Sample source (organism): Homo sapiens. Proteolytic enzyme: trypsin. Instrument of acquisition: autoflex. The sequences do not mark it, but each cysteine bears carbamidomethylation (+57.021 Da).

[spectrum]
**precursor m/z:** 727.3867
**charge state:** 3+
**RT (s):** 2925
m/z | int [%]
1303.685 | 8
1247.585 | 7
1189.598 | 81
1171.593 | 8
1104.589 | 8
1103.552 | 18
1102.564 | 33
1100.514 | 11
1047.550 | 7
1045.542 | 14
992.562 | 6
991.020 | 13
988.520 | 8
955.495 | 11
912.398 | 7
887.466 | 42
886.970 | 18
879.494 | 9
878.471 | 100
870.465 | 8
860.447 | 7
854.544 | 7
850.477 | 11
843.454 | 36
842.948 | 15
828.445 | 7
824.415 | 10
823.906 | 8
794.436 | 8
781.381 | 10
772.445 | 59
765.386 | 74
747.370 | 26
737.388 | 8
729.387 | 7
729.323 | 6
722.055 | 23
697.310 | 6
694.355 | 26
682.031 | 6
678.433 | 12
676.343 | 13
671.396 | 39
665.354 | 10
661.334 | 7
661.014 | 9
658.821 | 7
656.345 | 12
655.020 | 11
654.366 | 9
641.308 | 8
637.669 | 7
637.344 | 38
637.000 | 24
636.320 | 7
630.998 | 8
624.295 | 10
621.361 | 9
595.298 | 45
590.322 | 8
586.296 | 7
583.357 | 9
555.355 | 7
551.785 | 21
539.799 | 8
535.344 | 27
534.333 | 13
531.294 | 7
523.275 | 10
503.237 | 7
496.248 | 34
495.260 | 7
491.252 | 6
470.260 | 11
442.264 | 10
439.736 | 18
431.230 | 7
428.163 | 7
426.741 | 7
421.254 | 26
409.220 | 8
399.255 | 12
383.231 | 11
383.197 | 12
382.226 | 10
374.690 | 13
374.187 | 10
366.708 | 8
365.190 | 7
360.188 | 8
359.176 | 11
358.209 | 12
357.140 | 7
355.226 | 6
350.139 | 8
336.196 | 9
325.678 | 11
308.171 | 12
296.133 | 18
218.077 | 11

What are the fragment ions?
421.25	y3+
534.33	y4+
671.40	y5+
772.45	y6+
887.47	y7+
988.52	y8+
1045.54	y9+
523.28	y9++
1102.56	y10+
551.79	y10++
1189.60	y11+
595.30	y11++
794.44	y15++
842.95	y16++
637.00	y18+++
409.22	b4+
496.25	b5+
694.36	b7+
765.39	b8+
383.20	b8++
878.47	b9+
439.74	b9++
539.80	b11++
823.91	b17++
654.37	y5-NH3+
1171.59	y11-H2O+
586.30	y11-H2O++
676.34	b7-H2O+
747.37	b8-H2O+
374.19	b8-H2O++
860.45	b9-H2O+
737.39	a8+
850.48	a9+
296.13	internal AHS
308.17	internal VAH
383.23	internal PTAL
824.42	b17++ M+1

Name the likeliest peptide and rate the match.
TVAHSPTALISGGTDTHLVFR
Confidence: firm
Other candidates: none found